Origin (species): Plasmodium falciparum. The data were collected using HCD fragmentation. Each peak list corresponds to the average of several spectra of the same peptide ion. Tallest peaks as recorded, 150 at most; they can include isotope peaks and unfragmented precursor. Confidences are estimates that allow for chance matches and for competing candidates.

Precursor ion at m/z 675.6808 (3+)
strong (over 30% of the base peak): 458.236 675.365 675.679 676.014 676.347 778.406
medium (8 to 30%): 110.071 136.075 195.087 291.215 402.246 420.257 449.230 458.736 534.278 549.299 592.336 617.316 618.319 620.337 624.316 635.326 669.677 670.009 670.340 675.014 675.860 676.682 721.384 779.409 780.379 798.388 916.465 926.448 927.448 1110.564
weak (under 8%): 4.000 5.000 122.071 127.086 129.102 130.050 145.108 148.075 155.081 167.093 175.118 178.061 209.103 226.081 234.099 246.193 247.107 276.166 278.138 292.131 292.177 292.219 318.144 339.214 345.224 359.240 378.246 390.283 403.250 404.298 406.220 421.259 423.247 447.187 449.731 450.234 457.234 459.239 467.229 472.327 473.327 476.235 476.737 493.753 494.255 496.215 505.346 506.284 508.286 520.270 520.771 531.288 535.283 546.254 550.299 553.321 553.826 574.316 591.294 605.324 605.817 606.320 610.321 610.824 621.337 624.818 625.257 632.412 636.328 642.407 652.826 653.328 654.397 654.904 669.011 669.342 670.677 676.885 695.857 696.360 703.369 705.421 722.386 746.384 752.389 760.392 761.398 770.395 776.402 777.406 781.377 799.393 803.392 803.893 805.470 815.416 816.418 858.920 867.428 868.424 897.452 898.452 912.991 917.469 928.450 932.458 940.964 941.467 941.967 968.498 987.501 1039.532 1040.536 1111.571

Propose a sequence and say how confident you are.
(+144.10)-FNQTYQLAHGTAEEK(+144.10) - 99%

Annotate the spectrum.
immonium H = 110.071 | immonium Y = 136.075 | intact tag = 145.108 | internal HG-CO = 167.093 | internal HG = 195.087 | internal AH = 209.103 | y1 = 291.215 | internal YQ = 292.131 | b1 = 292.177 | y1 iso1 = 292.219 | y2-H2O = 402.246 | y2-H2O iso1 = 403.250 | b2 = 406.220 | y2 = 420.257 | y2 iso1 = 421.259 | y7-H2O++ = 449.230 | y7-H2O++ iso1 = 449.731 | y7-H2O++ iso2 = 450.234 | y7++ = 458.236 | y7++ iso1 = 458.736 | y7++ iso2 = 459.239 | y8++ = 493.753 | y8++ iso1 = 494.255 | a3 = 506.284 | y3-H2O = 531.288 | b3 = 534.278 | b3 iso1 = 535.283 | y3 = 549.299 | y3 iso1 = 550.299 | y10-H2O++ = 605.324 | y10-NH3++ = 605.817 | y10-NH3++ iso1 = 606.320 | b4-H2O = 617.316 | b4-H2O iso1 = 618.319 | y4 = 620.337 | y4 iso1 = 621.337 | b9++ = 624.316 | b9++ iso1 = 624.818 | b4 = 635.326 | b4 iso1 = 636.328 | b10++ = 652.826 | b10++ iso1 = 653.328 | parent-H2O+++ = 669.677 | parent-H2O+++ iso1 = 670.009 | parent-H2O+++ iso2 = 670.340 | parent-H2O+++ iso3 = 670.677 | parent+++ = 675.679 | parent+++ iso1 = 676.014 | parent+++ iso2 = 676.347 | parent+++ iso3 = 676.682 | y11++ = 695.857 | y11++ iso1 = 696.360 | y5 = 721.384 | y5 iso1 = 722.386 | y12++ = 746.384 | y6-H2O = 760.392 | y6-H2O iso1 = 761.398 | a5 = 770.395 | y6 = 778.406 | y6 iso1 = 779.409 | b5-H2O = 780.379 | b5-H2O iso1 = 781.377 | b5 = 798.388 | b5 iso1 = 799.393 | b13++ = 803.392 | b13++ iso1 = 803.893 | y14++ = 867.428 | y7-H2O = 897.452 | a6 = 898.452 | b6 = 926.448 | b6 iso1 = 927.448 | b6 iso2 = 928.450 | y8-H2O = 968.498 | b7 = 1039.532 | b7 iso1 = 1040.536 | b8 = 1110.564 | b8 iso1 = 1111.571

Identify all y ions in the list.
y1, y2, y3, y4, y5, y6, y7, y8, y11, y12 and y14.

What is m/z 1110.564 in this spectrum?
At m/z 1110.564: b8, corresponding to the first 8 residues (FNQTYQLA), charge 1+.

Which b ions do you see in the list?
b1, b2, b3, b4, b5, b6, b7, b8, b9, b10 and b13.